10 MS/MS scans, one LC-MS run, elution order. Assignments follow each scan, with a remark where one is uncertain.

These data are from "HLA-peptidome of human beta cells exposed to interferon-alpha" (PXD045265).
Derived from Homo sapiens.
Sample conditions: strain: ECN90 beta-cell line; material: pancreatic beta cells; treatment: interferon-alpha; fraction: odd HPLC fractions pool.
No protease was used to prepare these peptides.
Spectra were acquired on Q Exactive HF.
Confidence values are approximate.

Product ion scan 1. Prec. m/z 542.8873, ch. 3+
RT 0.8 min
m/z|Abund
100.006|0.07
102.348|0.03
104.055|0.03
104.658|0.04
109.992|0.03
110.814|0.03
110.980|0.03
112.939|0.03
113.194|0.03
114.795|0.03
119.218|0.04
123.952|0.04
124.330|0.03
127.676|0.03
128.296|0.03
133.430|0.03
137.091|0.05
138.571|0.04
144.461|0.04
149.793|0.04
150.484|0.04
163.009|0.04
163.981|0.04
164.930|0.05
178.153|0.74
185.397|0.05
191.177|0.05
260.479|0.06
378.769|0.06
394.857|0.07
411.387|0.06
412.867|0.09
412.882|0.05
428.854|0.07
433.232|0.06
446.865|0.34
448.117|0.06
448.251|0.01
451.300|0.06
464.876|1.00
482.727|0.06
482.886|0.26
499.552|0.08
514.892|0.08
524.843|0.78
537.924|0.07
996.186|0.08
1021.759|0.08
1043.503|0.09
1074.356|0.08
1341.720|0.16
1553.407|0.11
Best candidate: no confident match

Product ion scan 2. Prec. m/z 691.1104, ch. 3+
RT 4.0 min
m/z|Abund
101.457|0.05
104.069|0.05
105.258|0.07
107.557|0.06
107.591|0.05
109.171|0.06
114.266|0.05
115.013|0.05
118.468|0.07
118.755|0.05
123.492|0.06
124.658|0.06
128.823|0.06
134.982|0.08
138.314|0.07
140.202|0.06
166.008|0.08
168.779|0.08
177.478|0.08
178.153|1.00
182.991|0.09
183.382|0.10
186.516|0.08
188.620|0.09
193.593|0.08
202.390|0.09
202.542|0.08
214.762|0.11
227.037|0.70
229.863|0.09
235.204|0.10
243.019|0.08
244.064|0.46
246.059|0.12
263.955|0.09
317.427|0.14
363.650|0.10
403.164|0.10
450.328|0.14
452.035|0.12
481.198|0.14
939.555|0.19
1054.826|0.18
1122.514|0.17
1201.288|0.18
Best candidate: unknown

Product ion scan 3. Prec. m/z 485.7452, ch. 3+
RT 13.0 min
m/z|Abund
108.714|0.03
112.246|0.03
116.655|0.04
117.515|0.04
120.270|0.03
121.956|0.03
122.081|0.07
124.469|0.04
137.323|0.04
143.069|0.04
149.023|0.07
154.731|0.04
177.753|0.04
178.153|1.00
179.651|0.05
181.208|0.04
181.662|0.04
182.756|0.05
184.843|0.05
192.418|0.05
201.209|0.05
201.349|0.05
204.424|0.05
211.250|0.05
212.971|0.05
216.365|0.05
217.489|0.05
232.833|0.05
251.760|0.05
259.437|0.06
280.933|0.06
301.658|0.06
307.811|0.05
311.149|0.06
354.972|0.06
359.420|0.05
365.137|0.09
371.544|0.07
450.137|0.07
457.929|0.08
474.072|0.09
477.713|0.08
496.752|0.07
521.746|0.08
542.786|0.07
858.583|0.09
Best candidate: unknown

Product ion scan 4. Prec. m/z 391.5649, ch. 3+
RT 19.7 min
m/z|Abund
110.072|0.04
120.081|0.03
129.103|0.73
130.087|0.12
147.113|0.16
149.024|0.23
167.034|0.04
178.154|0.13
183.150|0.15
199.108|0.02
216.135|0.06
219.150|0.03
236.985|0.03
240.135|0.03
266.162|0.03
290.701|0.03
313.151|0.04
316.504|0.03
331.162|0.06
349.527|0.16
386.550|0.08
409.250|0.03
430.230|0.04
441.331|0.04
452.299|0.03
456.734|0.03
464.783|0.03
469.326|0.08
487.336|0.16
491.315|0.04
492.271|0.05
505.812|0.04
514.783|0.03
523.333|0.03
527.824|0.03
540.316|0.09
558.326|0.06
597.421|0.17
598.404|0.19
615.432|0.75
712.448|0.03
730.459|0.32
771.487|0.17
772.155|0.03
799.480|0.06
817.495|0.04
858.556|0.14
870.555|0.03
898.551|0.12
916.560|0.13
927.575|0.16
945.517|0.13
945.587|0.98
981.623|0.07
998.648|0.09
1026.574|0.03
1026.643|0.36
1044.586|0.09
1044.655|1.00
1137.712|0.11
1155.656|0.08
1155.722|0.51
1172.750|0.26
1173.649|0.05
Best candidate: KVFEKHKEK
ID confidence: 25%
Other candidates: anything else, probability 75%
Peak annotations: 110.072 -> imm. H | 120.081 -> imm. F | 129.103 -> y1-H2O+ | 130.087 -> y1-NH3+ | 147.113 -> y1+ | 945.517 -> y7+ | 1026.574 -> b8+ | 1044.586 -> y8+
Likely also present: KVSKDKRALK (3+, m/z 391.59): 487.336 -> y4+ | 558.326 -> b5+ | 615.432 -> y5+ | 730.459 -> y6+ | 858.556 -> y7+ | 945.587 -> y8+ | 1026.643 -> b9+ | 1044.655 -> y9+

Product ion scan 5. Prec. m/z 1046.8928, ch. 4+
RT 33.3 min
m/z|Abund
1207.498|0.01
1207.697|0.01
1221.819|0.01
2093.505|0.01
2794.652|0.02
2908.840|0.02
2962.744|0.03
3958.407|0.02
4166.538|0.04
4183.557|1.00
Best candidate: not identified

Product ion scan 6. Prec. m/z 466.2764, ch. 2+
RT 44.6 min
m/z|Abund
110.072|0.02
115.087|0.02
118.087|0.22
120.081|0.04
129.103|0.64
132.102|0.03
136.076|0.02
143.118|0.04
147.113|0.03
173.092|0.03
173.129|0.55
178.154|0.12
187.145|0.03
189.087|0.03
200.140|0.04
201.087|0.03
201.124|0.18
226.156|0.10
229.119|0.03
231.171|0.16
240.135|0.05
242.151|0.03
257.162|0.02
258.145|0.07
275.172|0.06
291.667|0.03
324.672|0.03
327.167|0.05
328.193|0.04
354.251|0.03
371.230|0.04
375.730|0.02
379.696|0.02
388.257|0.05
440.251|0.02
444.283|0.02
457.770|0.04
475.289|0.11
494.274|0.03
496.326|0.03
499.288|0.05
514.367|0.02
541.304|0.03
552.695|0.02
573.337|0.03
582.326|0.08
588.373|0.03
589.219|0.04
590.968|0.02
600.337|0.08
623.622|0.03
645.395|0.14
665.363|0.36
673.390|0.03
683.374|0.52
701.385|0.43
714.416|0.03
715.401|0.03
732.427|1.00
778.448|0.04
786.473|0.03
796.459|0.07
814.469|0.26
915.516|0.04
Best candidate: KELQTTLV
ID confidence: 95%
Peak annotations: 118.087 -> y1+ | 231.171 -> y2+ | 240.135 -> b2-H2O+ | 258.145 -> b2+ | 291.667 -> b5-H2O++ | 371.230 -> b3+ | 499.288 -> b4+ | 582.326 -> b5-H2O+ | 600.337 -> b5+ | 673.390 -> a6+ | 683.374 -> b6-H2O+ | 701.385 -> b6+ | 786.473 -> a7+ | 796.459 -> b7-H2O+ | 814.469 -> b7+

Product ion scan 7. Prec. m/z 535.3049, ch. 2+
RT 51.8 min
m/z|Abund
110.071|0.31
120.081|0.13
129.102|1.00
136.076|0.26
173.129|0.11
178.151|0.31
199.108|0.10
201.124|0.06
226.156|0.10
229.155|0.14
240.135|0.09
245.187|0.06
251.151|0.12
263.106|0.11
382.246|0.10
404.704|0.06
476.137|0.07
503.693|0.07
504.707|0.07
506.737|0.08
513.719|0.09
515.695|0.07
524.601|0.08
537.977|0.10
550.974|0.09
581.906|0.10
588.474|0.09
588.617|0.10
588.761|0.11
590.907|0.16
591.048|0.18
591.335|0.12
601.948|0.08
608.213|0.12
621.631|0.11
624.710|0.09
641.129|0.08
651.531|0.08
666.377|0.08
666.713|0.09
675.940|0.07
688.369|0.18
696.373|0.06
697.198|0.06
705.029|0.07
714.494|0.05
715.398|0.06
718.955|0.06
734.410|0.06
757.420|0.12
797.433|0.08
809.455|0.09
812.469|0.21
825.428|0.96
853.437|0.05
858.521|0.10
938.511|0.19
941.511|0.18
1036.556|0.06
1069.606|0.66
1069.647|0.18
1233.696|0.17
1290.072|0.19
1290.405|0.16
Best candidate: KEYGPIHIL
ID confidence: 95%
Peak annotations: 110.071 -> imm. H | 136.076 -> imm. Y | 240.135 -> b2-H2O+ | 245.187 -> y2+ | 382.246 -> y3+ | 404.704 -> b7-NH3++ | 688.369 -> b6+ | 797.433 -> a7+ | 812.469 -> y7+ | 825.428 -> b7+ | 938.511 -> b8+ | 941.511 -> y8+ | 1069.606 -> p+

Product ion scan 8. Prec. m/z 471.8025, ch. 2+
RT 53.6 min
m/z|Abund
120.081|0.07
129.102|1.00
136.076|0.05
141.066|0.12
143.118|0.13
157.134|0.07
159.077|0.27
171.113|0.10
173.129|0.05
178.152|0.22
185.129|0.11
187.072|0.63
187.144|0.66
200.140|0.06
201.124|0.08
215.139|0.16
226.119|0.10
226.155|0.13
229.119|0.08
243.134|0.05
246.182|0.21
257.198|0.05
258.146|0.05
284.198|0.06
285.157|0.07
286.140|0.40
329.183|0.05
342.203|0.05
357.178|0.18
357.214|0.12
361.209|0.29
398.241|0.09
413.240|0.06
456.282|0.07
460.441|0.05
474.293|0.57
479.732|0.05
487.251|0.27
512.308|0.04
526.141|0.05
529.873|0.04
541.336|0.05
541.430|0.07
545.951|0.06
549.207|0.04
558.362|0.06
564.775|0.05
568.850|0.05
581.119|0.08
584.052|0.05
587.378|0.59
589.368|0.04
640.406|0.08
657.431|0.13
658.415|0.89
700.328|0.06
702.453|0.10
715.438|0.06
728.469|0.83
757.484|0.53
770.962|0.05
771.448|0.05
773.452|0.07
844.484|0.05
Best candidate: KVQLLDKV
ID confidence: 60%
Other candidates: KVGAIVEVK, probability 25%
Different peptides fit this precursor.
Peak annotations (best match): 226.155 -> b4-H2O++ | 246.182 -> y2+ | 361.209 -> y3+ | 456.282 -> y4-H2O+ | 474.293 -> y4+ | 587.378 -> y5+ | 715.438 -> y6+

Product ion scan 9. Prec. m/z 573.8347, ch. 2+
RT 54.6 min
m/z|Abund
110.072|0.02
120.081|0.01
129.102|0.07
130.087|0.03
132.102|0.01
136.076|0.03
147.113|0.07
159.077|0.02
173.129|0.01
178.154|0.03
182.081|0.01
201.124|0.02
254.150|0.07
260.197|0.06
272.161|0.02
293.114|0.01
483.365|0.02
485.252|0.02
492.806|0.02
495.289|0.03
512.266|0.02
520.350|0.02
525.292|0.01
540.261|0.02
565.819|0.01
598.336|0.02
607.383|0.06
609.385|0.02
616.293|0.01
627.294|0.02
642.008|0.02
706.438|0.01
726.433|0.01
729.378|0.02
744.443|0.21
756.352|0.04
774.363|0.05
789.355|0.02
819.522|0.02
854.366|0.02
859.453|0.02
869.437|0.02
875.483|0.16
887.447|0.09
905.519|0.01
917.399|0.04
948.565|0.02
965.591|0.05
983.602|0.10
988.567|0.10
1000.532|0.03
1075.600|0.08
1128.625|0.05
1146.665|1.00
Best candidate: no reliable match
Several fragments fit a peptide of similar m/z: ASLMHSFILK (2+, m/z 573.82): 147.113 -> y1+ | 159.077 -> b2+ | 260.197 -> y2+ | 272.161 -> b3+ | 520.350 -> y4+ | 540.261 -> b5+ | 607.383 -> y5+ | 627.294 -> b6+ | 744.443 -> y6+ | 774.363 -> b7+ | 875.483 -> y7+ | 887.447 -> b8+ | 988.567 -> y8+ | 1000.532 -> b9+ | 1075.600 -> y9+

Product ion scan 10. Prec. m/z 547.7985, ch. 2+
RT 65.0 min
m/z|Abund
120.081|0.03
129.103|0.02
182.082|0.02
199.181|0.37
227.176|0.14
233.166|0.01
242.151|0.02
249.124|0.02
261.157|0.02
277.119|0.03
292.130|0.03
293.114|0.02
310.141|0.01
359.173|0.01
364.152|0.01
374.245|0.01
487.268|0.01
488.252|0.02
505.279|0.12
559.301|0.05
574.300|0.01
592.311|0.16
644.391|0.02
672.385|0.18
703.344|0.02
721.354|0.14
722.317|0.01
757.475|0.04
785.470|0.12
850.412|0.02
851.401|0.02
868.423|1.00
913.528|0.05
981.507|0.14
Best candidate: IIFESPFNK
ID confidence: 98%
Peak annotations: 120.081 -> imm. F | 129.103 -> y1-H2O+ | 199.181 -> a2+ | 227.176 -> b2+ | 249.124 -> int(FE-CO) | 261.157 -> y2+ | 277.119 -> int(FE) | 359.173 -> int(PFN) | 364.152 -> int(FES) | 374.245 -> b3+ | 487.268 -> y4-H2O+ | 488.252 -> y4-NH3+ | 505.279 -> y4+ | 574.300 -> y5-H2O+ | 592.311 -> y5+ | 703.344 -> y6-H2O+ | 721.354 -> y6+ | 850.412 -> y7-H2O+ | 851.401 -> y7-NH3+ | 868.423 -> y7+ | 981.507 -> y8+